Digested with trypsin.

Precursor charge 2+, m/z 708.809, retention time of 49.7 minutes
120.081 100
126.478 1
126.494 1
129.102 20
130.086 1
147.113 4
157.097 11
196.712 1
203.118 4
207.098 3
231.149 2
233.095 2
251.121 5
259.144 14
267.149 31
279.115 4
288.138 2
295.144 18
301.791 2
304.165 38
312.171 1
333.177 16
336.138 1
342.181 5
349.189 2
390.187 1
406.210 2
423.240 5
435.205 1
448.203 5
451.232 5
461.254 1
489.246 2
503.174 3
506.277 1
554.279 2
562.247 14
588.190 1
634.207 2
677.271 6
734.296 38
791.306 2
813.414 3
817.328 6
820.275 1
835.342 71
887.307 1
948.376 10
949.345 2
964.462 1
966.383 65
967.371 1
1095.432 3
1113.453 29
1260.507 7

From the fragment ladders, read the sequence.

The precursor sits at m/z 708.809 with charge 2+, so the neutral mass is 1415.603 Da.

y ladder (C-terminus first), start = water + proton (19.018):
y1 147.113: +128.095 = K
y? 333.177: +186.064 = a gap consistent with W, or A + D, or E + G
y? 448.203: +115.026 = D
y? 562.247: +114.044 = N
y? 677.271: +115.024 = D
y? 734.296: +57.025 = G
y? 835.342: +101.046 = T
y? 966.383: +131.041 = M
y? 1113.453: +147.070 = F
The last y ion falls 303.16 short of MH+, which corresponds to a gap consistent with F + R

b ladder, read from the N-terminal end, beginning with a proton (1.007):
b? 157.097: +156.090 = a gap consistent with R, or G + V
b? 304.165: +147.068 = F
b? 451.232: +147.067 = F

That gives [gap 156.090]FFMTGDND[gap 186.064]K; these steps do not settle the rest.

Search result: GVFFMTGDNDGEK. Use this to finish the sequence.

GV accounts for the 156.090 gap (calc. 156.090).
GE accounts for the 186.064 gap (calc. 186.064).
Whole peptide: calculated 1415.603 Da, measured 1415.603.

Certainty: firm, 99%
Ion assignments: imm(F) = 120.08, a2 = 129.10, y1-17 = 130.09, y1 = 147.11, b2 = 157.10, MT internal = 233.10, FM-28 internal = 251.12, FF-28 internal = 267.15, FM internal = 279.12, FF internal = 295.14, b3 = 304.17, y3 = 333.18, a4 = 423.24, y4 = 448.20, b4 = 451.23, y5 = 562.25, y6 = 677.27, y7 = 734.30, y8-18 = 817.33, y8 = 835.34, y9-18 = 948.38, y9 = 966.38, y10-18 = 1095.43, y10 = 1113.45